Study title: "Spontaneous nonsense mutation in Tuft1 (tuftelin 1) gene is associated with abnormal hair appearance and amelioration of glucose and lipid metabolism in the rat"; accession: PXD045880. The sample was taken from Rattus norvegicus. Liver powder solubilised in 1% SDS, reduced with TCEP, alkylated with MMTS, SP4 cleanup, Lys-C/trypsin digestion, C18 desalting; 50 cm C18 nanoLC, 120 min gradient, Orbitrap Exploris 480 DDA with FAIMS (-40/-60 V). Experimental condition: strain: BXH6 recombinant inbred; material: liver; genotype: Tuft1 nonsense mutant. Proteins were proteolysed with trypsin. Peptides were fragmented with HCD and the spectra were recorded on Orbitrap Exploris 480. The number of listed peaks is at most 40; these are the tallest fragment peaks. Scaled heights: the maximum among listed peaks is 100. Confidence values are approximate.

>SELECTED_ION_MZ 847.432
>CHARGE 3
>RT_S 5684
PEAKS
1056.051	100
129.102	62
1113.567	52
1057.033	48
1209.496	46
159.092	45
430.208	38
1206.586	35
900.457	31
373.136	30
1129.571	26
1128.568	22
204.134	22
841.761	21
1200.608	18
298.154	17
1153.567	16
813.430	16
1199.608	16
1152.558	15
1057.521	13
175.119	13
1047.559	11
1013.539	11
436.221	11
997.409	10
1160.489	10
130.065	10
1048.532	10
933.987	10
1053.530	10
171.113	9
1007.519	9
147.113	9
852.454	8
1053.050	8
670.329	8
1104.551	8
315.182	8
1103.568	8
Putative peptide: KWDPFYSEILGRPTTLAETMGK
Probability correct: 0.99
PTMs: none | Molecular formula: C116H178N28O34S | Intensity explained: 56% | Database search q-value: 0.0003 | Observed mass: 2539.274 Da | Order taken from the database: S7-R12, P13-E18
Identified fragments:
m/z 1056.051: y19^2
m/z 129.102: y1-H2O
m/z 1113.567: y20^2
m/z 159.092: imm W
m/z 430.208: b3
m/z 1206.586: y21^2
m/z 204.134: y2
m/z 841.761: p-NH3^3
m/z 298.154: b2-NH3
m/z 436.221: y4
m/z 1048.532: y10
m/z 933.987: y17^2
m/z 171.113: internal LG
m/z 1007.519: y18^2
m/z 147.113: y1
m/z 852.454: y16^2
m/z 1053.050: b18^2
m/z 1104.551: y20-H2O^2
m/z 315.182: b2
m/z 1103.568: b19^2